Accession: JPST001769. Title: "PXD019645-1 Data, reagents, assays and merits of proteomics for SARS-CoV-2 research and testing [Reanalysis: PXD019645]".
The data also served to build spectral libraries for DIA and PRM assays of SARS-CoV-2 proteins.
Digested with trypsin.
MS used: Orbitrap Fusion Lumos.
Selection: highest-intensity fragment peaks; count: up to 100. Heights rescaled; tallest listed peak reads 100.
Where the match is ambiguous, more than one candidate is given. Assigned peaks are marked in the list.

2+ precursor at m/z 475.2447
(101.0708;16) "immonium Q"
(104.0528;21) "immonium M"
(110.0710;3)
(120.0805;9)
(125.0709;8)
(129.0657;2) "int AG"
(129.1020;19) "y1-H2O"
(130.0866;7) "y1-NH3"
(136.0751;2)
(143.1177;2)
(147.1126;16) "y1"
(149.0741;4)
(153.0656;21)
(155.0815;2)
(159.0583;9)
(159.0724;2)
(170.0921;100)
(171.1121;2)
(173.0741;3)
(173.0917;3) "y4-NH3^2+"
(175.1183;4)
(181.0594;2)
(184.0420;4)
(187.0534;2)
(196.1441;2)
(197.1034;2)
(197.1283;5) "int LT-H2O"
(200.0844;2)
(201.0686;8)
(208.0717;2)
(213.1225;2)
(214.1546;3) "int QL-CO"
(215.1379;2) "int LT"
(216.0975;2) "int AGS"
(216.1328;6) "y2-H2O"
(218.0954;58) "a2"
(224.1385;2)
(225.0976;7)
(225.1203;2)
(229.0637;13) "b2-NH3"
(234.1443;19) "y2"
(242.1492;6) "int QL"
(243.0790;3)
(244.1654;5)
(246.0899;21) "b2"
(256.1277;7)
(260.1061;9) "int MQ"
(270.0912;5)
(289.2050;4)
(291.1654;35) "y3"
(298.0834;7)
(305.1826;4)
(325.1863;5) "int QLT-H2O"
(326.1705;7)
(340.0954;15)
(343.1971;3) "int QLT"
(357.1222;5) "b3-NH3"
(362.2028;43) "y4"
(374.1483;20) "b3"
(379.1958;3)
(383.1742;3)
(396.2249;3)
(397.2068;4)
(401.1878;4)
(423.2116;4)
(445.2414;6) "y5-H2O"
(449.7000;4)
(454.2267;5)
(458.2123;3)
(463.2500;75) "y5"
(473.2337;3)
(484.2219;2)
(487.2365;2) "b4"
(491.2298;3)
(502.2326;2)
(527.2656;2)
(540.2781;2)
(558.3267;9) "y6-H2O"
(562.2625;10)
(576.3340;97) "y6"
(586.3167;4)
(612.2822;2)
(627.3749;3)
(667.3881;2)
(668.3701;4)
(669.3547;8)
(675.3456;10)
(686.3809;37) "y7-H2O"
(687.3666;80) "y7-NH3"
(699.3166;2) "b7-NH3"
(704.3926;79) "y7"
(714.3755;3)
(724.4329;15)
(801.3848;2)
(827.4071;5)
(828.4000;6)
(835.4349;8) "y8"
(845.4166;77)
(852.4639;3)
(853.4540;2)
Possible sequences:
#1 NMQLTAGSK [confident]
Modifications: none | Formula: C38H68N12O14S | Intensity explained: 61% | Bonds covered: 8 of 8 | Order not fixed by the main ion series: none